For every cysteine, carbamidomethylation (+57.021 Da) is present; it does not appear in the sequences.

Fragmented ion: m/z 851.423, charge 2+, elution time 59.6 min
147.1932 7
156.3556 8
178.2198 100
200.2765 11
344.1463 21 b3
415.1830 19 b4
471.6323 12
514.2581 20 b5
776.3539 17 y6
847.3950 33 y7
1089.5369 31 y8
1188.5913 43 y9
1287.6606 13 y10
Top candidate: DLDAVVK[GG]ATQEENR (prob. 0.90)
Modified residues: a diglycine remnant of ubiquitin on K7
Bonds covered: 6 of 13
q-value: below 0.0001
Protein match: Transforming acidic coiled-coil-containing protein 3 (TACC3, Q9Y6A5)
Location: 643-656
Observed mass: 1700.831 Da
Order taken from the database: D1-D3, T9-R14

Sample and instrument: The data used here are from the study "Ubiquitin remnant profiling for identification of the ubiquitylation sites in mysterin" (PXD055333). Species: Homo sapiens. The sample: strain: HEK293T; material: cells; extract: K-ε-GG ubiquitin remnant peptide enrichment. The protease used was trypsin. How were the spectra acquired? On Orbitrap Fusion Lumos, using HCD.